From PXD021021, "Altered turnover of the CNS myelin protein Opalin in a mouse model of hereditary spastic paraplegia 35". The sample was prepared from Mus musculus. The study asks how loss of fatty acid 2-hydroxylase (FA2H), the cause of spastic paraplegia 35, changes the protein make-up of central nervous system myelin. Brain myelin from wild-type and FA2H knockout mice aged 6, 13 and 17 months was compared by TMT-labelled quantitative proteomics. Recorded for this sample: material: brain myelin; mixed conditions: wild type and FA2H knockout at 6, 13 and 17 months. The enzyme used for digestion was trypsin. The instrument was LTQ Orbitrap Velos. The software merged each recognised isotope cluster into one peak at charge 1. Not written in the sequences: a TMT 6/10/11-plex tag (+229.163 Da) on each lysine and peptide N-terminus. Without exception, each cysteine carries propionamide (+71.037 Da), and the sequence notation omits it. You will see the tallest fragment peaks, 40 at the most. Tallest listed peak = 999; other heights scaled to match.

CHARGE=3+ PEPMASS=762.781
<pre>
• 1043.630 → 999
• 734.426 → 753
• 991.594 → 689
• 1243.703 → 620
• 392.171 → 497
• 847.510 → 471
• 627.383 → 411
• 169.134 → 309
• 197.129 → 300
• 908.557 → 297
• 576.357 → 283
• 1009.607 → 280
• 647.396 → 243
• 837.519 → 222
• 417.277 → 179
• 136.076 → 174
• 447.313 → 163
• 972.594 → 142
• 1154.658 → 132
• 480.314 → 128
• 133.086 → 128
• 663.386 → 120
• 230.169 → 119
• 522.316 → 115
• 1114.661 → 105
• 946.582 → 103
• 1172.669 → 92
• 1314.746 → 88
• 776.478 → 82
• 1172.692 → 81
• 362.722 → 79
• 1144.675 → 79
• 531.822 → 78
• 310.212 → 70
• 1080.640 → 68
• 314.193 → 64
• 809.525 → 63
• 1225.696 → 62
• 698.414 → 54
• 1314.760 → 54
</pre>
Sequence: IHFPLATYAPVISAEKA, near certain
PTMs: only the fixed ones; Molecular formula: C103[13C]8H174N22[15N]2O27; Monoisotopic mass: 2285.3189 Da; Explained intensity: 83%; Precursor neutral mass: 2285.321 Da; Termini: one end was not made by the enzyme; Order not fixed by the main ion series: I1-H2, K16-A17
Marked peaks:
447.313	y2
576.357	y3
647.396	y4
734.426	y5
847.510	y6
946.582	y7
1043.630	y8
522.316	y8++
1114.661	y9
480.314	b2
627.383	b3
314.193	b3++
362.722	b4++
837.519	b5
908.557	b6
1009.607	b7
1172.669	b8
1243.703	b9
991.594	b7-H2O
1154.658	b8-H2O
1225.696	b9-H2O
809.525	a5
1144.675	a8
169.134	int PV-CO
197.129	int PV
310.212	int PVI
136.076	immonium Y
230.169	whole tag